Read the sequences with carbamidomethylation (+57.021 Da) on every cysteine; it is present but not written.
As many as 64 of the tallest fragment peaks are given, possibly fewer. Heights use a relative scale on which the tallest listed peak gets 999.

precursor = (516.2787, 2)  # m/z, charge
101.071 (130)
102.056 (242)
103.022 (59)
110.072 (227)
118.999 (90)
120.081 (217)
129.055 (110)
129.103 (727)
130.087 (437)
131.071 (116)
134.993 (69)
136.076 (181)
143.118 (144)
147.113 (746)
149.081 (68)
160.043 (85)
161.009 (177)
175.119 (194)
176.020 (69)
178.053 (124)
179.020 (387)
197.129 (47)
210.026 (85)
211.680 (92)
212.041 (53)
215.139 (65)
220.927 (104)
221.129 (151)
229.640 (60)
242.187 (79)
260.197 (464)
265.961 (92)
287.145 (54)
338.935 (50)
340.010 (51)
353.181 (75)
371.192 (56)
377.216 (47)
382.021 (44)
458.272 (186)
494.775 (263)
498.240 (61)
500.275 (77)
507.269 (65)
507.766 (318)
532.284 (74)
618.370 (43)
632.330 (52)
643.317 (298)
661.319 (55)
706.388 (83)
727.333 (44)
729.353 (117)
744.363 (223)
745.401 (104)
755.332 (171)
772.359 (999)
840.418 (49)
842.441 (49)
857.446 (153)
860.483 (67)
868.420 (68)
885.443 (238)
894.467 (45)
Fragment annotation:
- 101.071: immonium Q
- 102.056: immonium E
- 129.103: y1-H2O
- 130.087: y1-NH3
- 147.113: y1
- 242.187: y2-H2O
- 260.197: y2
- 287.145: b2
- 353.181: internal QEL-H2O
- 371.192: internal QEL
- 500.275: y4-NH3
- 507.269: parent-H2O 2+
- 507.766: parent-NH3 2+
- 632.330: y5
- 643.317: b5
- 744.363: a6
- 755.332: b6-NH3
- 772.359: b6
- 857.446: a7
- 868.420: b7-NH3
- 885.443: b7
Proposed sequence: (+43.01)-SRLDQELK
Est. probability: 85%
Alternatives: -
Modified residues: carbamylation on the N-terminus | Formula: C42H74N14O16 | Precursor error: +2.1 ppm | Share of listed intensity explained: 56% | Bonds covered: 5 of 7 | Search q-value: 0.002 | Protein: Small ribosomal subunit protein uS4 (RPS9, P46781) | Residues: 23-30 | Species: Homo sapiens | Precursor neutral mass: 1030.543 Da | Order not fixed by the main ion series: S1-R2, D4-Q5

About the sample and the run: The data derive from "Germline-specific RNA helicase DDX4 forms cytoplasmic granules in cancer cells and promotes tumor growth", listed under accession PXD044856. The sample was obtained from Homo sapiens. The sample: treatment: anti-DDX4 immunoprecipitation; extract: immunoprecipitate. enzyme=trypsin. Instrument: LTQ Orbitrap Elite; fragmentation: HCD.